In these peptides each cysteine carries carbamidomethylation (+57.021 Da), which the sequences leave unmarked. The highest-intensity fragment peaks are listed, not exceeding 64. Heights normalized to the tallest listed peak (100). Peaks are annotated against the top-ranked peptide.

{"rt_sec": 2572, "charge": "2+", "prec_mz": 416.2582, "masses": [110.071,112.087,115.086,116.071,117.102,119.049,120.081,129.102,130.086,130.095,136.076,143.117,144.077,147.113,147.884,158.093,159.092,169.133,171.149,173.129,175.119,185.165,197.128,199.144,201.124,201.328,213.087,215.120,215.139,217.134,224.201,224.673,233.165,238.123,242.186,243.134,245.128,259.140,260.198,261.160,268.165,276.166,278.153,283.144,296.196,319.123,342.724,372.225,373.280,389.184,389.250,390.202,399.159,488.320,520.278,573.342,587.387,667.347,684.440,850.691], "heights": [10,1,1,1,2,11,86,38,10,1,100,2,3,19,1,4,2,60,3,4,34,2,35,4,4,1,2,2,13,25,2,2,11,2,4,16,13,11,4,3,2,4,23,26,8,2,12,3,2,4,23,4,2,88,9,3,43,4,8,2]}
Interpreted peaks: 175.119: y1 +R; 276.166: y2 +T; 389.250: y3 +I; 488.320: y4 +V; 587.387: y5 +V; 684.440: y6 +P; 342.724: y6^2; 245.128: b2 +FP; 158.093: y1-NH3; 259.140: y2-NH3; 372.225: y3-NH3; 217.134: a2; 169.133: PV-CO internal; 171.149: VV-CO internal; 197.128: PV internal; 199.144: VV internal; 215.139: IT internal; 296.196: PVV internal; 112.087: imm R-NH3; 120.081: imm F
Peptide candidates:
1. FPVVITR (secure)
Elemental formula: C40H66N10O9
Calculated monoisotopic mass: 830.5014 Da
Mass error: +0.5 ppm
Bond coverage: 6 of 6
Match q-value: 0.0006
Precursor neutral mass: 830.502 Da

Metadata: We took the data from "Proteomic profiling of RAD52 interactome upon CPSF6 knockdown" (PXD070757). Sample origin: Homo sapiens. Experimental condition: strain: HEK293T; material: cells; genotype: control shRNA; extract: anti-FLAG immunoprecipitation. Digestion was done with trypsin. Instrument and fragmentation method: Q Exactive, HCD.